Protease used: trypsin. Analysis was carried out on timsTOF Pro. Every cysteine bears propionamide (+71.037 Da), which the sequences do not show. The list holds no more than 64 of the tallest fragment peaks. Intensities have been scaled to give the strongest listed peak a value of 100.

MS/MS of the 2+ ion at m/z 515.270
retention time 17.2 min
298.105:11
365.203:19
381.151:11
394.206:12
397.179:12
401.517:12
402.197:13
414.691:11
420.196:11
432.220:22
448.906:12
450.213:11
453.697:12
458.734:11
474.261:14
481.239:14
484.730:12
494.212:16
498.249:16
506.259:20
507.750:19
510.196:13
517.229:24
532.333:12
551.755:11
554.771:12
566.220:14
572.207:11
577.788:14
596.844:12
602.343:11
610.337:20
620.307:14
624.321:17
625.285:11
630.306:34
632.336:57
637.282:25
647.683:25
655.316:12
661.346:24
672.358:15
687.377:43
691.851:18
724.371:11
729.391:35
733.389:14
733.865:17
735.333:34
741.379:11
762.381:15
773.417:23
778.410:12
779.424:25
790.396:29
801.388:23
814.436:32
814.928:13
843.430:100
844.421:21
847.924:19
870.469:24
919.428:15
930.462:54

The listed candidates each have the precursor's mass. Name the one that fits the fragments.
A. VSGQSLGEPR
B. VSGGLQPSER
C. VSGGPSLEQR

Candidate C, VSGGPSLEQR.

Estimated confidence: near certain
Explained peaks:
| m/z | ion |
|---|---|
| 432.22 | y3 |
| 632.34 | y5 |
| 729.39 | y6 |
| 365.20 | y6(2+) |
| 843.43 | y8 |
| 930.46 | y9 |
| 506.26 | prec-H2O(2+) |